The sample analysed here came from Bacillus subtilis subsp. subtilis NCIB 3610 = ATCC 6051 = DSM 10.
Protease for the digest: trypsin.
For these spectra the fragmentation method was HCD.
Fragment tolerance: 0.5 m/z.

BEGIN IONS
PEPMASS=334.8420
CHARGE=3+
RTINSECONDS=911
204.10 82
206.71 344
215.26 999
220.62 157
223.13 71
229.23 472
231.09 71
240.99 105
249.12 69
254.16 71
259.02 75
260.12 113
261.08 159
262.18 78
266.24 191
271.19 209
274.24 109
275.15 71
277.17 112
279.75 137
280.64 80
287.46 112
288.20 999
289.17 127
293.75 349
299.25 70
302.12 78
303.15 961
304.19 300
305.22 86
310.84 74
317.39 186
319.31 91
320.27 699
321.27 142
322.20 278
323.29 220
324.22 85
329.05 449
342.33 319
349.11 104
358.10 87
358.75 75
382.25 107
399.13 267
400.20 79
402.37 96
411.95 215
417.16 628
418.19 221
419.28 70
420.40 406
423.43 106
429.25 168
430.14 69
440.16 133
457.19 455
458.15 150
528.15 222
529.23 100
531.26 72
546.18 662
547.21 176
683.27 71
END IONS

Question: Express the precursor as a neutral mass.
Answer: 1001.504 Da, which is the difference m/z − 1.00728 multiplied by 3.

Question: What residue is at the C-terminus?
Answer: R = arginine.

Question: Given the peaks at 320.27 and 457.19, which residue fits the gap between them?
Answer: The interval measures 136.92 and matches histidine (H), residue mass 137.06.

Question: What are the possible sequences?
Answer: YRHEELR
Match probability: 0.99

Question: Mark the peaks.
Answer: 229.23 b3²⁺; 288.20 y2; 293.75 b4²⁺; 302.12 b2-H2O; 320.27 b2; 329.05 parent-H2O³⁺; 342.33 y5²⁺; 358.10 b5²⁺; 417.16 y3; 418.19 y3 iso1; 420.40 y6²⁺; 429.25 a3; 440.16 b3-NH3; 457.19 b3; 458.15 b3 iso1; 546.18 y4; 547.21 y4 iso1; 683.27 y5

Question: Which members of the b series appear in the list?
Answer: b2, b3, b4 and b5.

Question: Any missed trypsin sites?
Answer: 1 skipped, after R2.

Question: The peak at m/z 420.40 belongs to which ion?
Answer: The m/z 420.40 peak is y6²⁺, meaning the last 6 residues (RHEELR), charge 2+.

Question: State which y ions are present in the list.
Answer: y2, y3, y4, y5 and y6.